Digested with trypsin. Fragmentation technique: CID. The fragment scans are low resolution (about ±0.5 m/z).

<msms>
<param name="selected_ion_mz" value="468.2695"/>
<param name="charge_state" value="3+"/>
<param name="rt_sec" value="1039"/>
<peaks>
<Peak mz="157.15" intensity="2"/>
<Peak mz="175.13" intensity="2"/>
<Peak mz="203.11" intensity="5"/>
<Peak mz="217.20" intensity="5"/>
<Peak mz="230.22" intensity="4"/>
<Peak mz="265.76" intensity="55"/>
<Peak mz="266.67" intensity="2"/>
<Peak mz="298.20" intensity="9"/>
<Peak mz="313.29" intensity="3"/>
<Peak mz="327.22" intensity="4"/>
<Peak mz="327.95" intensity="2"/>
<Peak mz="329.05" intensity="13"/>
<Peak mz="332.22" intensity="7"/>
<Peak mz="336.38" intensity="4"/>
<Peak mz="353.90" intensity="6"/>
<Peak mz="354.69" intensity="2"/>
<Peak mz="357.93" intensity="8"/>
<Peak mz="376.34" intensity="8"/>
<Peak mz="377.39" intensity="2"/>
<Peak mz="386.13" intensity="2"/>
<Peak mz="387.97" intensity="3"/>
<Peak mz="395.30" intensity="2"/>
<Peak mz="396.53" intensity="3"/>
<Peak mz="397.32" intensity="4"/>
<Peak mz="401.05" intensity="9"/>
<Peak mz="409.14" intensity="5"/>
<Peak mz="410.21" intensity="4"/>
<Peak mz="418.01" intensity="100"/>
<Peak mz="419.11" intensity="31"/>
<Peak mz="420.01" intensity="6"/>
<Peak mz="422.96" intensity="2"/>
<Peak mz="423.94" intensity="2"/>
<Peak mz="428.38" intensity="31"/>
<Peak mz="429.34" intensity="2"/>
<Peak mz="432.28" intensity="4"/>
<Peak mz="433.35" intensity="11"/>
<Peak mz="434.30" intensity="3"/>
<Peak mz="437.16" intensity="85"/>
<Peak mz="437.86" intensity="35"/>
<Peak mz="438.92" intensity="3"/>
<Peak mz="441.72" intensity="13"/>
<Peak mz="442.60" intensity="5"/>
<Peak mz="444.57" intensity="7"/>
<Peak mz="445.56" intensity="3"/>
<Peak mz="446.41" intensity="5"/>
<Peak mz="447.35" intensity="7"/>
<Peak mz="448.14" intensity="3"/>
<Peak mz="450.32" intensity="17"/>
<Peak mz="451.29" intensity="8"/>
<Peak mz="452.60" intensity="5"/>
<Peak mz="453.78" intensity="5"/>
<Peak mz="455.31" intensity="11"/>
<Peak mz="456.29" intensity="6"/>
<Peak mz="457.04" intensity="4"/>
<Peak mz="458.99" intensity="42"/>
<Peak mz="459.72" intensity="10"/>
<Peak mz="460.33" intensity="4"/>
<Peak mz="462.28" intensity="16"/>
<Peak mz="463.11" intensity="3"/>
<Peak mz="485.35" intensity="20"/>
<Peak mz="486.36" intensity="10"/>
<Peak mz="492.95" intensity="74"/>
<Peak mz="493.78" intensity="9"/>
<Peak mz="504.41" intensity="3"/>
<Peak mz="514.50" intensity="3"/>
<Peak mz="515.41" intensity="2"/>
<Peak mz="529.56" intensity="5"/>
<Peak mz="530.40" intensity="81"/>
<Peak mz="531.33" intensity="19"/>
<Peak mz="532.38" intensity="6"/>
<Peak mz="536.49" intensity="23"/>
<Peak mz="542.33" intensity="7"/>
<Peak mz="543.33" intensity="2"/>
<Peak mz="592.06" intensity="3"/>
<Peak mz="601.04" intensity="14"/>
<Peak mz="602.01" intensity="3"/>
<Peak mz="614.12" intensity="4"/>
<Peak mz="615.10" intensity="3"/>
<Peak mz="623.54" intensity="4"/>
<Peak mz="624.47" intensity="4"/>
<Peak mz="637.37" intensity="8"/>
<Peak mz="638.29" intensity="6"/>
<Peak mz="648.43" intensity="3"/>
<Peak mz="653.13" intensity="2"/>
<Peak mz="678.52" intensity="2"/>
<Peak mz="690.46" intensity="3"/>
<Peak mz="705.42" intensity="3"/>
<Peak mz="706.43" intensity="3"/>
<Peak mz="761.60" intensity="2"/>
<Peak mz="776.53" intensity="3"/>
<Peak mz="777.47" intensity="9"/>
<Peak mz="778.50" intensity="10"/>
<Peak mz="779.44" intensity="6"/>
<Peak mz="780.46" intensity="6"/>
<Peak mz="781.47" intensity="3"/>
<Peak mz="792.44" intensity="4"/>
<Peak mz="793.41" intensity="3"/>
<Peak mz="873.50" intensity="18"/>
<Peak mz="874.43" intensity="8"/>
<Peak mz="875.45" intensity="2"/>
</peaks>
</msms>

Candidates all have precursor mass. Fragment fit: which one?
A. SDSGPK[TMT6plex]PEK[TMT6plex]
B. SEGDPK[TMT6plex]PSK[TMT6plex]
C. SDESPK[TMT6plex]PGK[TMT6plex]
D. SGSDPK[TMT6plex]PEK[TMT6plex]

Option C, SDESPK[TMT6plex]PGK[TMT6plex]. Ion matches (b and y): 7 for A, 6 for B, 16 for C and 5 for D.

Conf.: almost certain
Matched peaks: 203.11 b2, 265.76 y3 2+, 329.05 y5 3+, 332.22 b3, 376.34 y1, 377.39 y1 13C, 401.05 y7 3+ or b4-H2O, 428.38 b6-H2O 2+, 433.35 y2, 434.30 y2 13C, 437.16 b6 2+, 462.28 prec-H2O 3+, 492.95 y5 2+, 530.40 y3, 531.33 y3 13C, 536.49 y6 2+, 601.04 y7 2+, 873.50 b6, 874.43 b6 13C